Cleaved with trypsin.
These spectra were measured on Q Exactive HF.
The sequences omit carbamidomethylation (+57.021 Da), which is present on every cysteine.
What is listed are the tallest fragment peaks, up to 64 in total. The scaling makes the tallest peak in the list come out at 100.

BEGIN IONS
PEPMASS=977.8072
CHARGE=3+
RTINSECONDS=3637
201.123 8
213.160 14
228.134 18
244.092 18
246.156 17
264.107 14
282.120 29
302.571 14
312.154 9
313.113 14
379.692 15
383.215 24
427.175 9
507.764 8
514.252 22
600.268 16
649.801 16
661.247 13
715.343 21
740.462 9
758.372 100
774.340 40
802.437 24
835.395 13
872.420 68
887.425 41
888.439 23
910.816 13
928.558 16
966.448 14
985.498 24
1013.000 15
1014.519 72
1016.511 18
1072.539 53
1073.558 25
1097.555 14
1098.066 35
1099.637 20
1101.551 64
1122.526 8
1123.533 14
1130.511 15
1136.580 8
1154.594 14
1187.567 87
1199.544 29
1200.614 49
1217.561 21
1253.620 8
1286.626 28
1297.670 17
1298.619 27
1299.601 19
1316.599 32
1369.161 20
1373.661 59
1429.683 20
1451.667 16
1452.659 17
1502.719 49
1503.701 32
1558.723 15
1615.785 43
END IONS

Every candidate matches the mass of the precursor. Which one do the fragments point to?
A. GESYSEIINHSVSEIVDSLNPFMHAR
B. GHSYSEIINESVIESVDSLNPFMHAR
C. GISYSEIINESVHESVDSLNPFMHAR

B fits best. b and y ion matches: 14 for A, 25 for B and 15 for C.

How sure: confident, 99%
Assigned peaks:
| m/z | ion |
|---|---|
| 246.156 | y2 |
| 383.215 | y3 |
| 514.252 | y4 |
| 758.372 | y6 |
| 379.692 | y6 2+ |
| 872.420 | y7 |
| 985.498 | y8 |
| 1072.539 | y9 |
| 1187.567 | y10 |
| 1286.626 | y11 |
| 1373.661 | y12 |
| 1502.719 | y13 |
| 1615.785 | y14 |
| 1200.614 | y21 2+ |
| 1369.161 | y24 2+ |
| 282.120 | b3 |
| 661.247 | b6 |
| 774.340 | b7 |
| 887.425 | b8 |
| 1130.511 | b10 |
| 1217.561 | b11 |
| 1316.599 | b12 |
| 1429.683 | b13 |
| 715.343 | b13 2+ |
| 1558.723 | b14 |
| 264.107 | b3-H2O |
| 427.175 | b4-H2O |
| 1199.544 | b11-H2O |
| 600.268 | b11-H2O 2+ |
| 1298.619 | b12-H2O |
| 1299.601 | b12-NH3 |
| 649.801 | b12-H2O 2+ |
| 201.123 | internal-SL |
| 213.160 | internal-VI |
| 228.134 | internal-IN |
| 244.092 | internal-NE |